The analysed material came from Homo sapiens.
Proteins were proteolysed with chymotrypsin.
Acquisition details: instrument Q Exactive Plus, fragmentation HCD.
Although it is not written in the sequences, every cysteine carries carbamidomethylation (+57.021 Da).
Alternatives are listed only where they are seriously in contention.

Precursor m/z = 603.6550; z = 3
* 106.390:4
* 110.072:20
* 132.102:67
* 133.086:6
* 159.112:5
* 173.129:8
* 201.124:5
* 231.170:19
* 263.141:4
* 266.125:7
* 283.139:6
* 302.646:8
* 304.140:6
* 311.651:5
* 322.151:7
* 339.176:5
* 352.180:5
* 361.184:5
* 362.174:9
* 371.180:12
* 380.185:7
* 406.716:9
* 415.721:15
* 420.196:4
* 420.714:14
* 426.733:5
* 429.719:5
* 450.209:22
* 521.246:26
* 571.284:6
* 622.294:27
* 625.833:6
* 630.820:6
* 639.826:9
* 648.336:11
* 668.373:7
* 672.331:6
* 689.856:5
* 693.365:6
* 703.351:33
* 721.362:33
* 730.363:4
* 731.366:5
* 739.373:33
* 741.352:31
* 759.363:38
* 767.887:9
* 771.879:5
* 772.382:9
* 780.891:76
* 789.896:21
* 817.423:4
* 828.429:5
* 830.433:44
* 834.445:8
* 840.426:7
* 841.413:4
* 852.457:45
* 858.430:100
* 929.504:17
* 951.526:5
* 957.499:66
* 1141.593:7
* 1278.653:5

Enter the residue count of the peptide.
The peptide is 17 residues long.

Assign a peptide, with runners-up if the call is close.
EDRGITSVVPSHQATVL
Estimated probability: 0.99

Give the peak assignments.
132.10: y1, 231.17: y2, 668.37: y6, 852.46: y8, 426.73: y8(2+), 951.53: y9, 571.28: b5, 672.33: b6, 759.36: b7, 380.19: b7(2+), 858.43: b8, 429.72: b8(2+), 957.50: b9, 1141.59: b11, 1278.65: b12, 639.83: b12(2+), 739.37: b14(2+), 789.90: b15(2+), 834.45: y8-H2O, 741.35: b7-H2O, 371.18: b7-H2O(2+), 840.43: b8-H2O, 841.41: b8-NH3, 420.71: b8-H2O(2+), 630.82: b12-H2O(2+), 730.36: b14-H2O(2+), 780.89: b15-H2O(2+), 830.43: b16-H2O(2+), 731.37: a7, 929.50: a9, 173.13: TV-CO internal, 201.12: TV internal, 266.13: HQ internal, 304.14: PSH-H2O internal, 322.15: PSH internal, 450.21: PSHQ internal, 521.25: PSHQA internal, 622.29: PSHQAT internal, 110.07: immonium H

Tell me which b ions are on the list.
b5, b6, b7, b8, b9, b11, b12, b14 and b15.